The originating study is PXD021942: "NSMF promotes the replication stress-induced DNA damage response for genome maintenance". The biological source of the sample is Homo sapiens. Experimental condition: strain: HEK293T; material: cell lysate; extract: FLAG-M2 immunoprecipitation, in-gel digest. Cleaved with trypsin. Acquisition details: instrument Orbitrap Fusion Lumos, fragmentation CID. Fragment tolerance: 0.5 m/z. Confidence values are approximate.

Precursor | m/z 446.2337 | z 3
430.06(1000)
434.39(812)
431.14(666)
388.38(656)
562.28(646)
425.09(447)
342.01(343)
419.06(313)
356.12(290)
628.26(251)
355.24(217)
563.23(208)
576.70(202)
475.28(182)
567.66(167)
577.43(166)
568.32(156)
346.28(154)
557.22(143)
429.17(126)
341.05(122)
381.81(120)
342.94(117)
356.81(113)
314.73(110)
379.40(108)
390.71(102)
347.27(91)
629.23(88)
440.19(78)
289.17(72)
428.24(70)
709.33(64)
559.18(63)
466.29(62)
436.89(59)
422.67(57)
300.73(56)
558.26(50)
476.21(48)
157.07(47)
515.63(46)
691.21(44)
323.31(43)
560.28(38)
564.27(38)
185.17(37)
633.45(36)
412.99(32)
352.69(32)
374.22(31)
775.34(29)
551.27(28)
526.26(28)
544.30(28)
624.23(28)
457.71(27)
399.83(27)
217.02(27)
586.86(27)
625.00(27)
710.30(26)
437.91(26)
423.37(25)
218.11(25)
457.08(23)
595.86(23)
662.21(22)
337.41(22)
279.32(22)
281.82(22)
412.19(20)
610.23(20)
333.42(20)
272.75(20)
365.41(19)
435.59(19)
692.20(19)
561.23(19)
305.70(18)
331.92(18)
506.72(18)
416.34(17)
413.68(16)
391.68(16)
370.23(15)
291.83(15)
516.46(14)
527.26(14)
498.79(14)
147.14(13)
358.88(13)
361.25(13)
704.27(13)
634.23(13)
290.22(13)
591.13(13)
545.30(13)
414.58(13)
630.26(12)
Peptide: ALRSEAM(ox)SSVAAK
Confidence in the match: confident, 99%
Elemental formula: C54H97N17O20S; Theoretical neutral mass: 1335.6816 Da; Mass error: -1.8 ppm; Explained intensity: 36%; Bonds covered: 10 of 12; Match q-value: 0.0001; Precursor neutral mass: 1335.679 Da
Ion assignments:
  157.07 a2
  185.17 b2
  289.17 y3
  314.73 b6^2+
  341.05 b3
  346.28 y7-H2O^2+
  355.24 y7^2+
  381.81 y8-H2O^2+
  388.38 b7^2+
  390.71 y8^2+
  428.24 b4
  475.28 y5
  476.21 y5 isotope
  557.22 b5
  558.26 b5 isotope
  562.28 y6
  563.23 y6 isotope
  576.70 y11^2+
  595.86 b12^2+
  628.26 b6
  629.23 b6 isotope
  633.45 y12^2+
  709.33 y7
  710.30 y7 isotope
  775.34 b7